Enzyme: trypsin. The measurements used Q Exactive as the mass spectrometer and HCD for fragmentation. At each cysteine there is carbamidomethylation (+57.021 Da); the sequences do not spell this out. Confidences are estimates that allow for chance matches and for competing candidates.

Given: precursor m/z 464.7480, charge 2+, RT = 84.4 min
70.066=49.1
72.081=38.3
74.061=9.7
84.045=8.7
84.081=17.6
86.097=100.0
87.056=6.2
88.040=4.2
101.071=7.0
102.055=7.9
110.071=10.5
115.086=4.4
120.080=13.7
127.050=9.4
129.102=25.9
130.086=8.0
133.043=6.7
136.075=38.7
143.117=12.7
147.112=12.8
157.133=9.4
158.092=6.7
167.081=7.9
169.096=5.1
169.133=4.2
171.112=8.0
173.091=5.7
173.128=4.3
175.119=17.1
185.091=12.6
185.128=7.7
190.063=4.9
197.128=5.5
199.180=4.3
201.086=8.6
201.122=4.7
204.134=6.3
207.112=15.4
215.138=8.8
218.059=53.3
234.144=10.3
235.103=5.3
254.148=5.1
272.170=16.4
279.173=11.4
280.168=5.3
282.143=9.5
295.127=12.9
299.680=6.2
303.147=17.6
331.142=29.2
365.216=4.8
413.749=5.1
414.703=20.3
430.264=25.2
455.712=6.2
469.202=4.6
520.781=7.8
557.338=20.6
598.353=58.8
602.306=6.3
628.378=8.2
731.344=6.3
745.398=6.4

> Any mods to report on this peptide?
Modifications to report: none.

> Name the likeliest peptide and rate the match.
- CGIPAPVSK | 0.99

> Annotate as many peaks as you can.
- y1, 147.11
- y2, 234.14
- y4, 430.26
- y6, 598.35
- y6²⁺, 299.68
- b2, 218.06
- b3, 331.14
- y1-H2O, 129.10
- y1-NH3, 130.09
- a1, 133.04
- a2, 190.06
- a3, 303.15
- GI-CO internal, 143.12
- PA internal, 169.10
- PV-CO internal, 169.13
- GI internal, 171.11
- PV internal, 197.13
- PAPV internal, 365.22
- imm. P, 70.07
- imm. V, 72.08
- imm. K-NH3, 84.08
- imm. L/I, 86.10